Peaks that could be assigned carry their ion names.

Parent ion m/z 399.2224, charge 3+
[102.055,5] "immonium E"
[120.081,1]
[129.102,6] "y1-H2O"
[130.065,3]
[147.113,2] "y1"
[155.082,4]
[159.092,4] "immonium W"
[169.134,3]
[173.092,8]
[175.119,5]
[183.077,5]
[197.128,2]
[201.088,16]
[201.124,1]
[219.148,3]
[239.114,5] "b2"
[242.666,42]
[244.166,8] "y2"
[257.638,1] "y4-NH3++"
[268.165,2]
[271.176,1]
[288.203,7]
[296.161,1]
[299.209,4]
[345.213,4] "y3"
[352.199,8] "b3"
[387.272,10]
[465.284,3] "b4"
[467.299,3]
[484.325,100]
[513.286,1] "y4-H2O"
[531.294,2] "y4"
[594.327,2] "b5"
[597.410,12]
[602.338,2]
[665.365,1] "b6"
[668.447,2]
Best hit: THLIEAWTPK, 90%
PTMs: none
Molecular formula: C56H86N14O15
Mass error: +4.7 ppm
Matched intensity: 18%
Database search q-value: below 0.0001
Protein: A-type ATP synthase subunit I (atpI, Q6LYF2)
Order not shown by the fragments: T1-H2
Likely also present: EALPVLR (2+, m/z 399.25): y1 (175.119), b2 (201.088), y2 (288.203), y3 (387.272), y4 (484.325), y5 (597.410), y6 (668.447)

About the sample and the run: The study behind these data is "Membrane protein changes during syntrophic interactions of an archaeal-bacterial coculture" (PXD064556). Organisms in this study: Nitratidesulfovibrio vulgaris str. Hildenborough and Methanococcus maripaludis S2. The study examines how membrane proteins change when the methanogenic archaeon Methanococcus maripaludis grows in syntrophic coculture with the bacterium Desulfovibrio vulgaris. Monocultures of each partner and cocultures were grown anaerobically in CCMA medium to stationary phase, in 5 biological replicates each, and analysed by label-free proteomics. Experimental condition: treatment: monoculture; material: whole cells; medium: CCMA medium, anaerobic, 37 °C; time: stationary phase. Proteolytic enzyme: trypsin. Instrument and fragmentation method: Orbitrap Exploris 480, HCD.